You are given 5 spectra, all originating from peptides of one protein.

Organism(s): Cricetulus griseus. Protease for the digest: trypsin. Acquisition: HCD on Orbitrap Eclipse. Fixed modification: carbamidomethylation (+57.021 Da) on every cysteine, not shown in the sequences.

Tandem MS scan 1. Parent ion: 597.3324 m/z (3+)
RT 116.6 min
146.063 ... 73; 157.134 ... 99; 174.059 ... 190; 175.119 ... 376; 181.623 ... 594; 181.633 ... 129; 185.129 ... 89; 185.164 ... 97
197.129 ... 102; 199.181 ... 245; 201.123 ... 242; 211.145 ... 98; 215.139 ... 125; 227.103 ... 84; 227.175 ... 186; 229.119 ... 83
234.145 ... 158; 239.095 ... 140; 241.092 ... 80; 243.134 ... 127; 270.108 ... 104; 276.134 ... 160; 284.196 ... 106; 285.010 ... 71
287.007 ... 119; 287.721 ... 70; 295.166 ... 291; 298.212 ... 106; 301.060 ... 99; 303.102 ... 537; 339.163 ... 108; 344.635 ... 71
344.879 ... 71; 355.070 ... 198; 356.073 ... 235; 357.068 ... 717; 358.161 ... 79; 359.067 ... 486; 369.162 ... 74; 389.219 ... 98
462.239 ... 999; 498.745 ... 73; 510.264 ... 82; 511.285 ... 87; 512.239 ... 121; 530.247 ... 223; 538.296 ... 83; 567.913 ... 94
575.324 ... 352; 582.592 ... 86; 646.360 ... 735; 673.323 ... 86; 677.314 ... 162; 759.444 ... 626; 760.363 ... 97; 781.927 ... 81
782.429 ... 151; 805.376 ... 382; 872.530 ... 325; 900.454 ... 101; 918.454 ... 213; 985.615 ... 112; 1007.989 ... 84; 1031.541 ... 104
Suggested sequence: LEDTAFQILLALPMSK
How sure: very high, 99%
Ion assignments:
215.139: a2
234.145: y2
243.134: b2
298.212: int LLA
358.161: b3
389.219: int FQI
462.239: y4
512.239: b5-H2O
530.247: b5
575.324: y5
646.360: y6
677.314: b6
759.444: y7
805.376: b7
872.530: y8
900.454: b8-H2O
918.454: b8
985.615: y9
1031.541: b9

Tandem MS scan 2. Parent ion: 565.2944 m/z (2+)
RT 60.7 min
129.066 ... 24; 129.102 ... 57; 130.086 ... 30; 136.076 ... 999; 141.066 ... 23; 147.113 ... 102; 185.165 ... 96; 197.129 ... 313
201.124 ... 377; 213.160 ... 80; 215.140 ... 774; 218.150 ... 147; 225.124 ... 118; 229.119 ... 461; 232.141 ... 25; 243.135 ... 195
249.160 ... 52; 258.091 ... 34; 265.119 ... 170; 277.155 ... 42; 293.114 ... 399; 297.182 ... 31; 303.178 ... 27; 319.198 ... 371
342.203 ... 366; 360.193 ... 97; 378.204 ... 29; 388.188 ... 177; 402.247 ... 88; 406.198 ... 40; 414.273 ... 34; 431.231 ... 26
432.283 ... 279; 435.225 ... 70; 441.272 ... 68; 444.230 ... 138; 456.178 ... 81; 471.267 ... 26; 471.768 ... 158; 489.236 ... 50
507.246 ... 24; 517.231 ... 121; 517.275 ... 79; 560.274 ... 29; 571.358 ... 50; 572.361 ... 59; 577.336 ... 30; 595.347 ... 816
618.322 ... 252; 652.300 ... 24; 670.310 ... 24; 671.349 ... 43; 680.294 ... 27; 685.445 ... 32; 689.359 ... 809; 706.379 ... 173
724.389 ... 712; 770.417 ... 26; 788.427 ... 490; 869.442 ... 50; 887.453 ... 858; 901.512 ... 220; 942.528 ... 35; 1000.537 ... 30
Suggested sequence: ELYEYLTAK
How sure: very high, 99%
Ion assignments:
129.102: y1-H2O
130.086: y1-NH3
136.076: Y immonium
147.113: y1
201.124: y2-NH3
215.140: a2
218.150: y2
225.124: b2-H2O
243.135: b2
249.160: int LY-CO
265.119: int YE-CO
277.155: int LY
293.114: int YE
319.198: y3
378.204: a3
388.188: b3-H2O
406.198: b3
414.273: y4-H2O
432.283: y4
435.225: y7-H2O++
444.230: y7++
456.178: int YEY
507.246: int EYLT
517.231: b4-H2O
577.336: y5-H2O
595.347: y5
680.294: b5-H2O
706.379: y6-H2O
724.389: y6
869.442: y7-H2O
887.453: y7
1000.537: y8
Probably co-isolated: DILVATDVAGR (2+, m/z 565.32): b2 229.119, y2 232.141, y3 303.178, b3 342.203, y4 402.247, b4 441.272, y5 517.275, y6 618.322, y7 689.359, y8 788.427, y9 901.512

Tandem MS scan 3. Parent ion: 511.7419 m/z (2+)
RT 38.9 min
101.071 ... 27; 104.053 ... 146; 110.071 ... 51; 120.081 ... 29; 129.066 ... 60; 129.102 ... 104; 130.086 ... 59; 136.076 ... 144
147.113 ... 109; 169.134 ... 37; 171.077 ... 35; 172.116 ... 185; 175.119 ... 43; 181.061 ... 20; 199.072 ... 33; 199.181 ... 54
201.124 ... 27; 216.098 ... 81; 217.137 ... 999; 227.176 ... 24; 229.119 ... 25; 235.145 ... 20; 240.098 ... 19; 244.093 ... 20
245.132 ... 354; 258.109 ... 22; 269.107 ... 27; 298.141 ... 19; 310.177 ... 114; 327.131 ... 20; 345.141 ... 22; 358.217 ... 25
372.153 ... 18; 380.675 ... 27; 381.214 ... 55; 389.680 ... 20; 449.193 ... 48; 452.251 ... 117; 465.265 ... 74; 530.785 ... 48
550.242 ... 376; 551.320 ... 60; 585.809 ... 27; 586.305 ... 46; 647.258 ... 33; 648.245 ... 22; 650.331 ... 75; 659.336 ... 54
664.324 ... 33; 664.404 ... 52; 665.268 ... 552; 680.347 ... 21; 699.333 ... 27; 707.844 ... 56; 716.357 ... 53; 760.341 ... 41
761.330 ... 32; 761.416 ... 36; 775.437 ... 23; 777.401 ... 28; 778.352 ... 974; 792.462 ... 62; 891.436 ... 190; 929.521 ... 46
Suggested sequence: MLLDTCNR
How sure: very high, 99%
Ion assignments:
104.053: M immonium
175.119: y1
199.181: int LL-CO
201.124: int LD-CO
217.137: a2
227.176: int LL
229.119: int LD
245.132: b2
358.217: b3
380.675: y6-H2O++
389.680: y6++
449.193: y3
550.242: y4
647.258: y5-H2O
648.245: y5-NH3
665.268: y5
760.341: y6-H2O
761.330: y6-NH3
778.352: y6
891.436: y7
Probably co-isolated: TNEQMHQLVAAYK (3+, m/z 511.59): y1 147.113, b2 216.098, y2 310.177, b3 345.141, y3 381.214, y4 452.251, y5 551.320, y6 664.404, y7 792.462, y8 929.521

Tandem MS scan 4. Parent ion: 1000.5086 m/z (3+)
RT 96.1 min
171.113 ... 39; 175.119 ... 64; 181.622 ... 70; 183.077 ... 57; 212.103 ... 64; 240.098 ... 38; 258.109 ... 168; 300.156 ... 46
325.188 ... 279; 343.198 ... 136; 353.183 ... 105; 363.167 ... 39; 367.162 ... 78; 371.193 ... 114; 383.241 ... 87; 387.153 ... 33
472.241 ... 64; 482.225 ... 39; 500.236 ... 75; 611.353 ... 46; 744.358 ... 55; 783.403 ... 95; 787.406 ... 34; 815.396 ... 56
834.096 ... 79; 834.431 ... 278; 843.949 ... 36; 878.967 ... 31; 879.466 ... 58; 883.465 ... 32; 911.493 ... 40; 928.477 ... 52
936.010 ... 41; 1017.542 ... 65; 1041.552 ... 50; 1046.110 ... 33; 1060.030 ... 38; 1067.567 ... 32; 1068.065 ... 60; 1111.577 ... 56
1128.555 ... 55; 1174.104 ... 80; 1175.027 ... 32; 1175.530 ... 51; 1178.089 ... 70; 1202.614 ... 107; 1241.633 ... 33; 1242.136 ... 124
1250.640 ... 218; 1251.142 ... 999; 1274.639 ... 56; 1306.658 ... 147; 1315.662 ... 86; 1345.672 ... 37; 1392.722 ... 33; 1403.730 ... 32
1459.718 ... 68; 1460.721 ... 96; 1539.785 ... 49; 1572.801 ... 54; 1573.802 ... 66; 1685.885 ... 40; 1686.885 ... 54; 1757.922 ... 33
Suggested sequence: EAGIEPGPDTYLALLNAYAEKGDIDHVK
How sure: very high, 99%
Ion assignments:
183.077: b2-H2O
240.098: b3-H2O
258.109: b3
300.156: int GIE
343.198: a4
353.183: b4-H2O
367.162: int PGPD
371.193: b4
383.241: y3
472.241: a5
482.225: b5-H2O
500.236: b5
611.353: y5
783.403: y7
878.967: y16++
879.466: y16++ M+1
911.493: y8
1067.567: y19++
1068.065: y19++ M+1
1111.577: y10
1128.555: b22-H2O++
1241.633: y23-H2O++
1242.136: y23-NH3++
1250.640: y23++
1274.639: y11
1306.658: y24-NH3++
1345.672: y12
1459.718: y13
1460.721: y13 M+1
1572.801: y14
1573.802: y14 M+1
1685.885: y15
1686.885: y15 M+1

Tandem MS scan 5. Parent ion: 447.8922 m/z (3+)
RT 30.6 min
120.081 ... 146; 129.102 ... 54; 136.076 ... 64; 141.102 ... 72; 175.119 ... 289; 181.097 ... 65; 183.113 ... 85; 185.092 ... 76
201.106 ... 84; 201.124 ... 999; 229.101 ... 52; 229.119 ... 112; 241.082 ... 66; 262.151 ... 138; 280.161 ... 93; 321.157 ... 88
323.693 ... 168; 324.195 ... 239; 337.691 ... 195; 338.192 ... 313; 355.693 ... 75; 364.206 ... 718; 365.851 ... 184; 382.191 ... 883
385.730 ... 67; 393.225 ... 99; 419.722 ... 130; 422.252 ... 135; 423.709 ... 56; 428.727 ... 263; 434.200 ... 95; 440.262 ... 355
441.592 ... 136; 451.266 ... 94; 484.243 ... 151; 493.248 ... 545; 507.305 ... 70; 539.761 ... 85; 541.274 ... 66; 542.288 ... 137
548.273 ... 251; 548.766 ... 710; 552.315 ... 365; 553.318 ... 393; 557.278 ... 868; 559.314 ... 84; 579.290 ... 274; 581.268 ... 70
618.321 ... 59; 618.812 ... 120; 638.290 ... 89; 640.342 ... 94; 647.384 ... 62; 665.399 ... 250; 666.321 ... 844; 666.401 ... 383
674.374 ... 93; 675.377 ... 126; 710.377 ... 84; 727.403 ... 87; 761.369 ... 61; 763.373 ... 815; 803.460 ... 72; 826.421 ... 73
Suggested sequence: DLQEEPAPMRR
How sure: very high, 99%
Ion assignments:
175.119: y1
201.124: a2
229.119: b2
280.161: y4++
355.693: y6-NH3++
364.206: y6++
419.722: y7-H2O++
428.727: y7++
484.243: y8-H2O++
493.248: y8++
542.288: y4-NH3
548.273: y9-H2O++
548.766: y9-NH3++
557.278: y9++
559.314: y4
710.377: y6-NH3
727.403: y6
Probably co-isolated: RPVSPHLTIYR (3+, m/z 446.93): b4 440.262, y3 451.266, y4 552.315, y5 665.399, b6 674.374

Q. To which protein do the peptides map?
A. Leucine-rich PPR motif-containing protein, mitochondrial (Lrpprc, G3GV47).

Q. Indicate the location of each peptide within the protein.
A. DLQEEPAPMRR (67-77), EAGIEPGPDTYLALLNAYAEKGDIDHVK (259-286), LEDTAFQILLALPMSK (349-364), MLLDTCNR (1037-1044), ELYEYLTAK (1337-1345).

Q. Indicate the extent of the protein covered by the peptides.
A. Of 1392 residues, they cover 72 (5%).